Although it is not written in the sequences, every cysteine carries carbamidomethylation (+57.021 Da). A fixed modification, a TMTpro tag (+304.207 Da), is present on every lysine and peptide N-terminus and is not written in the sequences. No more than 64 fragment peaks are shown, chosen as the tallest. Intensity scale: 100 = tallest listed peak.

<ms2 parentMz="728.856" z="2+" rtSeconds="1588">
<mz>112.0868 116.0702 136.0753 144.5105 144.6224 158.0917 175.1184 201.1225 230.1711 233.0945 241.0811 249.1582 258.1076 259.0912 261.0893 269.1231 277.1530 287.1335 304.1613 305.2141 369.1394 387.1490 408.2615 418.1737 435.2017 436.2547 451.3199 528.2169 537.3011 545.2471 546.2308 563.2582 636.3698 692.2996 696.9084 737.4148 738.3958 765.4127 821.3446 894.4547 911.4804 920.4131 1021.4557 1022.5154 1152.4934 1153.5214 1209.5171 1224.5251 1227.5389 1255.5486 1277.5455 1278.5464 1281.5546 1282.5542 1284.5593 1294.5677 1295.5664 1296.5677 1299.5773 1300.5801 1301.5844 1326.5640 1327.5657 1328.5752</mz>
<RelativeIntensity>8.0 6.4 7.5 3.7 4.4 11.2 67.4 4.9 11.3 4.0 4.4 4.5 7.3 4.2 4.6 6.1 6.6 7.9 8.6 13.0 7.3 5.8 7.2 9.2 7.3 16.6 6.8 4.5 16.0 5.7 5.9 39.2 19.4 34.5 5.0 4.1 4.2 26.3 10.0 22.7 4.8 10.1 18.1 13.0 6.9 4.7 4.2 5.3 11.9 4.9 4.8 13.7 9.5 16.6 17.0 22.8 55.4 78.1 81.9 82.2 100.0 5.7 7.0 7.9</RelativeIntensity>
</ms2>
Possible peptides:
* MTVEEQMER	99%
Molecular formula: C53[13C]7H102N14[15N]2O21S2
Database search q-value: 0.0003
Protein match: Pleckstrin homology domain-containing family A member 5 (PLEKHA5, Q9HAU0)
Organism: Homo sapiens
Measured neutral mass: 1455.697 Da
Order not shown by the fragments: none
What each peak is: 112.0868 is Imm-R-NH3 | 158.0917 is y1-NH3+ | 175.1184 is y1+ | 287.1335 is y2-NH3+ | 304.1613 is y2+ | 305.2141 is cleaved tag | 369.1394 is int(EEQ-H2O) | 387.1490 is int(EEQ) | 408.2615 is a1+ | 418.1737 is y3-NH3+ | 435.2017 is y3+ | 436.2547 is b1+ | 537.3011 is b2+ | 545.2471 is y4-H2O+ | 546.2308 is y4-NH3+ | 563.2582 is y4+ | 636.3698 is b3+ | 692.2996 is y5+ | 737.4148 is a4+ | 765.4127 is b4+ | 821.3446 is y6+ | 894.4547 is b5+ | 920.4131 is y7+ | 1021.4557 is y8+ | 1022.5154 is b6+

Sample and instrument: The sample comes from Homo sapiens. Experimental condition: material: cells. Enzymatic digestion was performed using trypsin. Tandem mass spectra were obtained by HCD.